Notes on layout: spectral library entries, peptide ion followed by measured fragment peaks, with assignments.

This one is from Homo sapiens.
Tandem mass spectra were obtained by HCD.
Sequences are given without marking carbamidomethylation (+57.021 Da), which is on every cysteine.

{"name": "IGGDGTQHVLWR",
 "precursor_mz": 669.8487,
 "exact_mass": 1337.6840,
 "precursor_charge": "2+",
 "mass": [110.071,143.118,158.092,159.091,171.113,175.119,228.134,230.077,287.098,343.161,344.170,352.124,355.708,361.198,370.135,388.146,410.730,411.228,422.202,470.262,474.282,483.220,489.767,498.196,498.772,518.258,523.260,547.280,556.283,573.350,575.790,584.796,595.792,604.303,611.276,613.306,625.272,629.286,651.380,652.330,653.256,660.843,710.409,724.338,738.351,748.336,752.328,766.345,821.439,837.423,838.466,847.403,865.415,939.514,978.503,996.537,1051.492,1111.559,1164.570,1165.589,1168.580,1207.588,1208.574,1225.606],
 "intensity": [4,4,4,3,11,33,6,4,5,12,7,3,5,40,8,4,4,5,4,5,69,5,10,5,50,3,3,3,10,47,5,39,4,15,6,100,3,3,4,5,5,22,73,3,9,3,9,16,7,8,39,4,25,15,14,30,4,7,6,3,13,4,4,32],
 "ion": ["immonium H","a2+","y1-NH3+","immonium W","b2+","y1+","b3+","internal GGD","internal GGDG","b4+","y2-NH3+","","","y2+","","","","y6-NH3++","","y7++","y3+","b6-H2O+","y8-H2O++","","y8++","","","y9-H2O++","y9++","y4+","y10-H2O++","y10++","","y11-H2O++","b7-H2O+","y11++","","b7+","","","","p-H2O++","y5+","","a8+","b8-H2O+","","b8+","y6-NH3+","a9+","y6+","b9-H2O+","b9+","y7+","b10+","y8+","","y9+","b11+","","y10+","y11-H2O+","y11-NH3+","y11+"]}
Assignment confidence: 99%

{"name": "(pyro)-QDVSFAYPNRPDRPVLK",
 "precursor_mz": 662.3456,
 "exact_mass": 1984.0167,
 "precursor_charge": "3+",
 "mass": [120.081,129.102,136.076,147.113,169.097,184.975,187.107,189.103,207.112,213.992,216.097,230.010,231.018,232.003,235.107,241.998,247.014,255.018,255.990,270.973,271.013,273.030,275.008,288.040,289.023,298.139,299.992,315.165,317.019,326.134,330.997,334.045,335.008,350.982,356.215,385.171,395.155,413.166,514.227,532.304,542.224,553.967,560.236,587.838,596.350,612.418,613.836,631.275,649.352,669.372,677.882,704.391,704.887,713.400,722.887,766.401,786.933,814.379,821.441,824.499,830.453,961.451,967.564,1012.544],
 "intensity": [16,6,3,3,2,3,7,2,14,33,3,23,24,10,7,7,2,50,17,2,18,3,59,26,36,17,17,3,94,14,3,3,3,19,6,3,24,21,6,3,16,3,5,5,46,8,7,6,10,5,52,3,7,100,8,7,47,4,2,2,48,2,3,2],
 "ion": ["immonium F","y1-H2O+","immonium Y","y1+","internal VS-H2O","","internal VS","","internal SF-CO","","","","","","internal SF","","","","","","","","","","","a3+","","","","b3+","","","","","","a4+","b4-H2O+","b4+","","","b5-H2O+","y14+++","b5+","y10-NH3++","y10++","y5+","","b6+","","y11-NH3++","y11++","y12-H2O++","y12-NH3++","y12++","","","y13++","","y14-H2O++","y7+","y14++","","",""]}
Assignment confidence: 99%